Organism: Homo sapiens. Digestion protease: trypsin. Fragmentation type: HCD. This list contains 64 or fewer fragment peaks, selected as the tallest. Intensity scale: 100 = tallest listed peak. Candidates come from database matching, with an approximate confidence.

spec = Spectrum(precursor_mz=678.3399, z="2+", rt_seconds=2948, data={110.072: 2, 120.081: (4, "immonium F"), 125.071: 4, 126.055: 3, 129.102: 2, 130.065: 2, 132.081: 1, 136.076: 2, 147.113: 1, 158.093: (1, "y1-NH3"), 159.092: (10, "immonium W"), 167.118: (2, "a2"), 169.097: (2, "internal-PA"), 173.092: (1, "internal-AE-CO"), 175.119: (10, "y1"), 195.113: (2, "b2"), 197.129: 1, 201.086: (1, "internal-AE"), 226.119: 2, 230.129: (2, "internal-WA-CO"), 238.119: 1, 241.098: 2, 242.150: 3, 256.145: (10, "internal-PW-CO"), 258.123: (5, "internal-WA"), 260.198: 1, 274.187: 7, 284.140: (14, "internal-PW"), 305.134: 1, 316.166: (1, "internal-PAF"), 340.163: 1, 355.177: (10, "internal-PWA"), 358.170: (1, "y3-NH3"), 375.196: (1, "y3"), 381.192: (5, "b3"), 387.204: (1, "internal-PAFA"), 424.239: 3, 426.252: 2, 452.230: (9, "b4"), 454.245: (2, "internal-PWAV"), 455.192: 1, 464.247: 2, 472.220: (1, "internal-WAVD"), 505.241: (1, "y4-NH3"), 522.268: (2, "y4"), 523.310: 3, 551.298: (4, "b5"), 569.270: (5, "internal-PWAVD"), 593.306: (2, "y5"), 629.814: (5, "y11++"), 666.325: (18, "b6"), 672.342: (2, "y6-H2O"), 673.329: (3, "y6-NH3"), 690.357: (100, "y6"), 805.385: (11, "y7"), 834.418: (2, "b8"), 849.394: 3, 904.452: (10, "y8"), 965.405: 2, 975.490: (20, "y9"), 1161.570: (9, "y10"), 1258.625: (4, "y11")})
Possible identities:
- PPWAVDPAFAER: firm, 99%
Mods: none
Elemental formula: C64H90N16O17
Calculated monoisotopic mass: 1354.6670 Da
Precursor error: -1.3 ppm
Share of listed intensity explained: 85%
Cleavages seen: 10 of 11
From protein: PDZ and LIM domain protein 7 (PDLIM7, Q9NR12)
Location: 222-233
Protein's organism: Homo sapiens